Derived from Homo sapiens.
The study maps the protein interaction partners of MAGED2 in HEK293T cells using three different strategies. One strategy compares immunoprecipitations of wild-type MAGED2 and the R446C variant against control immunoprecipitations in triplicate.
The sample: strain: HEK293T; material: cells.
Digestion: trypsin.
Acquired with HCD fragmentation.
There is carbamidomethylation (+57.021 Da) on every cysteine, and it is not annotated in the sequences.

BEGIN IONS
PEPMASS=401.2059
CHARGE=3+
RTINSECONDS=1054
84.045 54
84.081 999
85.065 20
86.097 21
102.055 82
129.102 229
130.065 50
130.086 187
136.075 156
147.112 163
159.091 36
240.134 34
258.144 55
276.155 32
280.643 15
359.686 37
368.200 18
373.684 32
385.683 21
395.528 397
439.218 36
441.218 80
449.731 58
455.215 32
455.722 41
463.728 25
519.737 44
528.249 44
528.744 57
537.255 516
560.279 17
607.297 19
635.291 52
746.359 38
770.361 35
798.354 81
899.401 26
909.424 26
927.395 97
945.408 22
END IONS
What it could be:
  KYREWYEK: very strong
Modified residues: none | Formula: C57H80N14O15 | Error: +2.6 ppm | Matched intensity: 84% | Bonds covered: 5 of 7 | Protein: E3 ubiquitin-protein ligase RBBP6 (RBBP6, Q7Z6E9) | Residues: 833-840 | Organism: Homo sapiens
Fragment matches:
- imm. E-H2O, 84.045
- imm. K-NH3, 84.081
- imm. E, 102.055
- y1-H2O, 129.102
- y1-NH3, 130.086
- imm. Y, 136.075
- y1, 147.112
- imm. W, 159.091
- y2-H2O, 258.144
- y2, 276.155
- b4-NH3++, 280.643
- b5-NH3++, 373.684
- precursor-NH3+++, 395.528
- y3, 439.218
- b6-NH3++, 455.215
- y6++, 455.722
- b6++, 463.728
- b7-NH3++, 519.737
- b7++, 528.249
- y7-NH3++, 528.744
- y7++, 537.255
- b4-NH3, 560.279
- int(YREW), 635.291
- b5-NH3, 746.359
- b6-NH3, 909.424